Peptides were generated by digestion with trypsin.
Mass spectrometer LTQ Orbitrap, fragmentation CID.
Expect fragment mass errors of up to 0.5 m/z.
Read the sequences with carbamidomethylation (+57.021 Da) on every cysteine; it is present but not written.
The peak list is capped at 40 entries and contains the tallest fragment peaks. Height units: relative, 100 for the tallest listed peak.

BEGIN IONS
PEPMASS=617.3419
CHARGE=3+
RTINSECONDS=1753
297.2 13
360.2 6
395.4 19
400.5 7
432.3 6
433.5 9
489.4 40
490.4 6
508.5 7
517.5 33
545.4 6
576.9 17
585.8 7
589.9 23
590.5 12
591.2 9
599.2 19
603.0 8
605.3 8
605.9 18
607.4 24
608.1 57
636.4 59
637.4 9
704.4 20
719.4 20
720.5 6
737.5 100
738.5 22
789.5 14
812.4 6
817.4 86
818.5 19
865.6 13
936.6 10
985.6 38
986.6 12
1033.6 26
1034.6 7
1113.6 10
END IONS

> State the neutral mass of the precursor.
It is 1849.004 Da, since (m/z − 1.00728) × 3 gives that value.

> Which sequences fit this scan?
1. ATFRNNLPAKTFGASVR, 0.99

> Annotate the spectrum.
432.3 -> y4 | 433.5 -> y8^2 | 489.4 -> y5 | 490.4 -> y5 M+1 | 508.5 -> y10-18^2 | 517.5 -> y10^2 | 608.1 -> b11^2 | 636.4 -> y6 | 637.4 -> y6 M+1 | 704.4 -> b6 | 719.4 -> y7-18 | 737.5 -> y7 | 738.5 -> y7 M+1 | 817.4 -> b7 | 818.5 -> b7 M+1 | 865.6 -> y8 | 936.6 -> y9 | 985.6 -> b9 | 986.6 -> b9 M+1 | 1033.6 -> y10 | 1034.6 -> y10 M+1 | 1113.6 -> b10

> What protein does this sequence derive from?
Large ribosomal subunit protein eL33A (RPL33A, P05744), residues 83 to 99; number of other genes with the same peptide: 1.

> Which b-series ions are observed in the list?
b6, b7, b9, b10 and b11.

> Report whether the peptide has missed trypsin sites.
Yes; the enzyme missed 2, after R4 and K10.